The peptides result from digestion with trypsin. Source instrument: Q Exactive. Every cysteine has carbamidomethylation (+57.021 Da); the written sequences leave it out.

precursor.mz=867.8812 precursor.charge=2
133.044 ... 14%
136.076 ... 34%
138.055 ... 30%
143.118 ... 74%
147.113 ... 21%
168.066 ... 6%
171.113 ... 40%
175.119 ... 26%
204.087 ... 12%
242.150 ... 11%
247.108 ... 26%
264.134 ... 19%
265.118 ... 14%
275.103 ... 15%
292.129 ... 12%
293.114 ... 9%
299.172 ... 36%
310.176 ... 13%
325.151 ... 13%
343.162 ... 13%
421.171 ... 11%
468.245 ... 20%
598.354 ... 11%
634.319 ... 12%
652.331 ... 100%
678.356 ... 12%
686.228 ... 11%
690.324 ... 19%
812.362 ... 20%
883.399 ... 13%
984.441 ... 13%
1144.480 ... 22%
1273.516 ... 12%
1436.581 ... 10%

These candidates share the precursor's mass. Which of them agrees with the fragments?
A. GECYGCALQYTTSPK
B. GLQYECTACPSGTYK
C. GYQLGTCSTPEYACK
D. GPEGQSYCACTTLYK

B - GLQYECTACPSGTYK. In terms of matched b and y ions, the counts are 1 for A, 12 for B, 2 for C and 2 for D.

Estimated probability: 99%
Fragment ions: {"C(cam) immonium": 133.044, "Y immonium": 136.076, "a2": 143.118, "y1": 147.113, "b2": 171.113, "int LQ": 242.150, "int TY-H2O": 247.108, "int QY-CO": 264.134, "int TY": 265.118, "int YE-H2O": 275.103, "int QY": 292.129, "int YE": 293.114, "b3": 299.172, "y2": 310.176, "int PSGT": 343.162, "int QYE": 421.171, "y4": 468.245, "y6-H2O": 634.319, "y6": 652.331, "y7": 812.362, "y8": 883.399, "y9": 984.441, "y10": 1144.480, "y11": 1273.516, "y12": 1436.581}